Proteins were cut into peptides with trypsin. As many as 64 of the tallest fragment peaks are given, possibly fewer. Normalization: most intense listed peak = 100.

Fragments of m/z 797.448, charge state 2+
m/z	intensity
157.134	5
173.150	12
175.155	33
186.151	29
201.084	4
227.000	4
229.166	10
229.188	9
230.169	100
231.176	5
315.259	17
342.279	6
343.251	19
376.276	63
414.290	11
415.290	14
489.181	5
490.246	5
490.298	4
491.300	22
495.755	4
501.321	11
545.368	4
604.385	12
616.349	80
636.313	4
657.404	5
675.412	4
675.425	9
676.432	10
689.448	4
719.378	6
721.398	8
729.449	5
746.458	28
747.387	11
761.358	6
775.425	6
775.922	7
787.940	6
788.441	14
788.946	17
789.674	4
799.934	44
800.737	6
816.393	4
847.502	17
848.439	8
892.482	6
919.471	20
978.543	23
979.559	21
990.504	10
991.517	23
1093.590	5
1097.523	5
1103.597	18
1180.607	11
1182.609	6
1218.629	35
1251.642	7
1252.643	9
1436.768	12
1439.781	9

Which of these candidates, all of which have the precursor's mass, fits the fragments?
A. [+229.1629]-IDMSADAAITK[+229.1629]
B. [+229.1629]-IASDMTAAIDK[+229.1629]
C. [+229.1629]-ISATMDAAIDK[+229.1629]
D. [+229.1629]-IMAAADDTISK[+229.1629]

B, sequence [+229.1629]-IASDMTAAIDK[+229.1629]. Matching b and y ions: 6 for A, 20 for B, 14 for C and 5 for D.

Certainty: very strong
Peak labels: y1 = 376.276; y2 = 491.300; y3 = 604.385; y4 = 675.425; y5 = 746.458; y6 = 847.502; y7 = 978.543; y8 = 1093.590; y9 = 1180.607; y10 = 1251.642; b1 = 343.251; b2 = 414.290; b3 = 501.321; b4 = 616.349; b5 = 747.387; b6 = 848.439; b7 = 919.471; b8 = 990.504; b9 = 1103.597; b10 = 1218.629; y4-H2O = 657.404; a1 = 315.259; precursor-H2O^2 = 788.441; precursor-NH3^2 = 788.946; intact tag = 230.169; y10+i = 1252.643